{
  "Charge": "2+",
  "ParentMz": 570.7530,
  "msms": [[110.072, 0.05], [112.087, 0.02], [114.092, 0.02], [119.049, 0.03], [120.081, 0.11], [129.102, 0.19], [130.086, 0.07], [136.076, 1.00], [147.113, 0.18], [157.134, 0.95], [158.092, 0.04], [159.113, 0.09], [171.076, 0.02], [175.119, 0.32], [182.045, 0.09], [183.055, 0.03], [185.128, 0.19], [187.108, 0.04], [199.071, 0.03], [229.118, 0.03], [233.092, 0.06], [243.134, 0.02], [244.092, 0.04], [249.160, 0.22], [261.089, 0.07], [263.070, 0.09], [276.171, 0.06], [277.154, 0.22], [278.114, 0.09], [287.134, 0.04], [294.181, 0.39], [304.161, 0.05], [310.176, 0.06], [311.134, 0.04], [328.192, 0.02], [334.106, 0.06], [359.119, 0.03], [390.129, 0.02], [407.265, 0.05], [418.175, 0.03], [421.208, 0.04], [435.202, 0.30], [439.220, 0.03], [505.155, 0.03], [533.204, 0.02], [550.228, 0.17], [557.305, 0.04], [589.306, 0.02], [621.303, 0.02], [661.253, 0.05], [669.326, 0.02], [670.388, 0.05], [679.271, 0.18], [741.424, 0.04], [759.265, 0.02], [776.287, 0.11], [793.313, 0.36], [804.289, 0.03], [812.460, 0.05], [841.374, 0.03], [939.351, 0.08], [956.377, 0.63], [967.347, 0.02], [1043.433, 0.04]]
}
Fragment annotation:
m/z 112.09: immonium R-NH3
m/z 136.08: immonium Y
m/z 157.13: a2
m/z 158.09: y1-NH3
m/z 175.12: y1
m/z 185.13: b2
m/z 244.09: internal-NE
m/z 249.16: internal-IY-CO
m/z 261.09: internal-ME
m/z 277.15: internal-IY
m/z 278.11: internal-YN
m/z 287.13: y2-NH3
m/z 304.16: y2
m/z 359.12: internal-NED
m/z 418.18: y3-NH3
m/z 435.20: y3
m/z 533.20: y4-NH3
m/z 550.23: y4
m/z 679.27: y5
m/z 776.29: y6-NH3
m/z 793.31: y6
m/z 939.35: y7-NH3
m/z 956.38: y7
Ranking:
- AIYNEDMER, probability 0.99
PTMs: none
Elemental formula: C47H73N13O18S
Calculated mass: 1139.4917 Da
Mass error: -0.2 ppm
Explained intensity: 68%

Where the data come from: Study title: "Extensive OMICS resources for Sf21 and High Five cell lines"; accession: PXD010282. Organisms in this study: Spodoptera frugiperda and Trichoplusia ni. The sample: strain: Sf21; material: cells; extract: tryptic peptides, high pH reversed-phase prefractionated; method: MaxQuant Andromeda peak list, HCD FTMS. For digestion, trypsin was used. Peaks come from MaxQuant's processed lists, in which most multiply charged fragments are given as 1+.